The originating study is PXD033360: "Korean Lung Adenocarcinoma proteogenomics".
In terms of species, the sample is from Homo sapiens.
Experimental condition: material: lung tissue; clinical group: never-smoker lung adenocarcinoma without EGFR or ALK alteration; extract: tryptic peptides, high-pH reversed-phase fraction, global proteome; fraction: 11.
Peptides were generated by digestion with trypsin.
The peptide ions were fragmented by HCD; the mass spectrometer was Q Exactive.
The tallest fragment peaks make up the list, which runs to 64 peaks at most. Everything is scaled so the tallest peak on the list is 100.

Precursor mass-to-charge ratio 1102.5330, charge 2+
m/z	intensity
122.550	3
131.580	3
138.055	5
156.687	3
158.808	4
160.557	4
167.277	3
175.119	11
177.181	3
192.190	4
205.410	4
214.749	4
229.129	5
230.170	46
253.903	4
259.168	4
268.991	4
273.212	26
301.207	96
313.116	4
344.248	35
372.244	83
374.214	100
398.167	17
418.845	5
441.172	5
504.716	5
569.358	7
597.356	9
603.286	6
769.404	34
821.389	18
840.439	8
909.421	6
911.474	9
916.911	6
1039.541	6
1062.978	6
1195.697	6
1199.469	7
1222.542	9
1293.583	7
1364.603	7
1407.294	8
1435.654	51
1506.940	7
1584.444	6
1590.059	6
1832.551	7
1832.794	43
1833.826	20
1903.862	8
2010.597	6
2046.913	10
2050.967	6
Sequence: [TMT6plex]-AAPGAGDAAAGSGAEFAGGDGAAR - almost certain
Calculated monoisotopic mass: 2203.0457 Da; Precursor mass error: +2.6 ppm; Share of listed intensity explained: 73%; Cleavages seen: 12 of 23; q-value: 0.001; From protein: Long-chain fatty acid transport protein 3 (SLC27A3, Q5K4L6); Position in protein: 133-156; Taxon: Homo sapiens; Order not shown by the fragments: P3-A5, G6-D7, S12-E15, F16-A17, G18-D20, G21-A23
Assignments:
ion	m/z
y1	175.12
y2-NH3	229.13
cleaved tag	230.17
a1	273.21
b1	301.21
a2	344.25
b2	372.24
y4	374.21
int(PGAGD)	398.17
a5	569.36
b5	597.36
y7	603.29
b7	769.40
y9	821.39
b8	840.44
b9	911.47
y22++	916.91
b11	1039.54
y14	1222.54
y15	1293.58
y17	1435.65
y23	1903.86